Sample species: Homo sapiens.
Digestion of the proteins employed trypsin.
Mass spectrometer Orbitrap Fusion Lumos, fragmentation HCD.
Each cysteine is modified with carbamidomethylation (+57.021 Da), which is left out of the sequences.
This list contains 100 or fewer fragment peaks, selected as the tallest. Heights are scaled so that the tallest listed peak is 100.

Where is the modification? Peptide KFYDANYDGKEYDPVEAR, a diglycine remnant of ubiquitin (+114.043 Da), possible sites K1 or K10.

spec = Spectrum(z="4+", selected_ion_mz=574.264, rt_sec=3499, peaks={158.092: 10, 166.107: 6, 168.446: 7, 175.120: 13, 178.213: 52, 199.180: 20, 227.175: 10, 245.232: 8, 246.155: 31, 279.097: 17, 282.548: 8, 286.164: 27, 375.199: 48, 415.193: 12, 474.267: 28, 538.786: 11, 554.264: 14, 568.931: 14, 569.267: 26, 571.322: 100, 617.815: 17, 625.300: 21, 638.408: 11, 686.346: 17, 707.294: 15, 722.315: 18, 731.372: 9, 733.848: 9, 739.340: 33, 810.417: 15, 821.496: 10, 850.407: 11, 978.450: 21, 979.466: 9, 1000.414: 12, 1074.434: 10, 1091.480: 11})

Site assignment: K10 (KFYDANYDGK[+114.0429]EYDPVEAR). b4 at 554.264, b5 at 625.300 and b9 at 1074.434 will fit K10 but will not fit K1.

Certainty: 0.99
Annotated peaks:
158.092	y1-NH3
175.120	y1
246.155	y2
279.097	internal YD
286.164	y5²⁺
375.199	y3
415.193	internal DGK[+114.0429]
474.267	y4
554.264	b4
571.322	y5
625.300	b5
686.346	y6
722.315	b6-NH3
739.340	b6
978.450	y8
1000.414	b8-NH3
1074.434	b9